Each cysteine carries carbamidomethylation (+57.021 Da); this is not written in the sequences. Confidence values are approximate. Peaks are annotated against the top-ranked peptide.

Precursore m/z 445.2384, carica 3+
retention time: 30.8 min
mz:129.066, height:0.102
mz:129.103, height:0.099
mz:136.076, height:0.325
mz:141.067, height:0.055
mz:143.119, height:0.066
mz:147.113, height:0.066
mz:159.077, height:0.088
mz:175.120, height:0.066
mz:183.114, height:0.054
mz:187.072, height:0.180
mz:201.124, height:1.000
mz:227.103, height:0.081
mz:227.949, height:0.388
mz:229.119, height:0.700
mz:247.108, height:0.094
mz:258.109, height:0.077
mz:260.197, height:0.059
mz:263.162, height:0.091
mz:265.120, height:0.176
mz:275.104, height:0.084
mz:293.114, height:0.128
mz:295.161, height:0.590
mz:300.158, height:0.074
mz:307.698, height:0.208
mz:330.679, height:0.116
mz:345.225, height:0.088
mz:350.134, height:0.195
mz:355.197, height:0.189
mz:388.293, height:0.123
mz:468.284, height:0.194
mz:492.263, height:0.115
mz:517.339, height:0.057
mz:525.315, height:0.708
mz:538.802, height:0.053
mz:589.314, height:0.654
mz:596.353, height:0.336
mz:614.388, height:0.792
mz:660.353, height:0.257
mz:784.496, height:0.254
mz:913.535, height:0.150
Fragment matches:
147.113: y1
260.197: y2
388.293: y3
517.339: y4
614.388: y5
307.698: y5²⁺
784.496: y7
913.535: y8
538.802: y9²⁺
129.066: b2
258.109: b3
129.103: y1-H2O
300.158: internal-EGL
350.134: internal-GEY
355.197: internal-PEK
468.284: internal-LPEK
136.076: imm Y
Putative peptide: AGEYEGLPEKLK
How sure: 99%
Competing matches: nothing close
Formula: C60H96N14O20; Monoisotopic mass: 1332.6925 Da; Error: +0.6 ppm; Matched intensity: 33%; Cleavages seen: 9 of 11; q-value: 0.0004; Precursor neutral mass: 1332.693 Da; Order not shown by the fragments: A1-G2, G6-L7

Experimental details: Organisms in this study: Mus musculus and Heterocephalus glaber. Sample conditions: extract: in-gel tryptic digest. Peptides were produced with trypsin as the protease. MS instrument: Orbitrap Exploris 480 | fragmentation: HCD.